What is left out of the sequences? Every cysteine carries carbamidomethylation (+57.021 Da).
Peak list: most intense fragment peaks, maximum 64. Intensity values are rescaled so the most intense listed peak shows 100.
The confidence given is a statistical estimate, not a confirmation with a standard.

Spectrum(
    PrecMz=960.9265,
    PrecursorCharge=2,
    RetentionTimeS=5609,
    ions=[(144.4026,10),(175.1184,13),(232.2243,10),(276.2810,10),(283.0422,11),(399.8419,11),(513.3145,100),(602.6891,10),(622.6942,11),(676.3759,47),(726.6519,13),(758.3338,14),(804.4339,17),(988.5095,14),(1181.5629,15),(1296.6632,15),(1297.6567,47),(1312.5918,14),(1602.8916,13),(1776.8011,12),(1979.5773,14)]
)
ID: SAFDSTMETM(+15.99)QYPQIR [probable]
Theoretical neutral mass: 1919.8393 Da
Mass error: -0.5 ppm
Explained intensity: 49%
Bond coverage: 6 of 15
Organism: Sparus aurata
Precursor neutral mass: 1919.838 Da
Fragment ions: y(1)+ 175.12 | y(4)+ 513.31 | y(5)+ 676.38 | y(6)+ 804.43 | y(9)+ 1181.56 | y(10)+ 1312.59

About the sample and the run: Biological source: Sparus aurata. The digest was prepared with trypsin. Analysis was carried out on Q Exactive.